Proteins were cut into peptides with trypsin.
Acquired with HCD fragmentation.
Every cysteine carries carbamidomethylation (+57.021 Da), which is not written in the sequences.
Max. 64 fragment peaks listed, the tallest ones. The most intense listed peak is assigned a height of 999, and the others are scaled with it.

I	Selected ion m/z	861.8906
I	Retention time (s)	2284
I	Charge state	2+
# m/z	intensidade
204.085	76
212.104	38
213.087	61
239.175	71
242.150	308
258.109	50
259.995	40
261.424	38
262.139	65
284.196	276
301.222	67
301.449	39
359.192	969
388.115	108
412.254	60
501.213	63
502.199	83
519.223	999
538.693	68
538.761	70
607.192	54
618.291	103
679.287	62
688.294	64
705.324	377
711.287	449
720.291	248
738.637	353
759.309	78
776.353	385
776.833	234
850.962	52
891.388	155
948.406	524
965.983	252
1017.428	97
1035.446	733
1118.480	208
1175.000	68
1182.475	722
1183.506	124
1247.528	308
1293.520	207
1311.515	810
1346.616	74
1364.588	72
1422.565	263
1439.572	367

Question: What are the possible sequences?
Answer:
  GLIQEM(+15.99)SGDASVCPDK (0.99)

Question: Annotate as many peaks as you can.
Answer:
213.087 internal-PD
242.150 internal-IQ
258.109 internal-QE
262.139 y2
284.196 b3
359.192 y3
412.254 b4
501.213 y4-H2O
502.199 y4-NH3
519.223 y4
618.291 y5
688.294 y6-NH3
705.324 y6
711.287 y13-H2O^2
720.291 y13^2
776.353 y7
776.833 y14^2
891.388 y8
948.406 y9
1017.428 y10-H2O
1035.446 y10
1118.480 y11-CH4SO
1182.475 y11
1293.520 y12-H2O
1311.515 y12
1364.588 b13
1439.572 y13

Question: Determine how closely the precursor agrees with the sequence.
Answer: With a calculated m/z of 861.8873, the error comes to +3.8 ppm.

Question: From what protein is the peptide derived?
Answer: Semaphorin-4D (SEMA4D, Q92854), residues 541 to 556.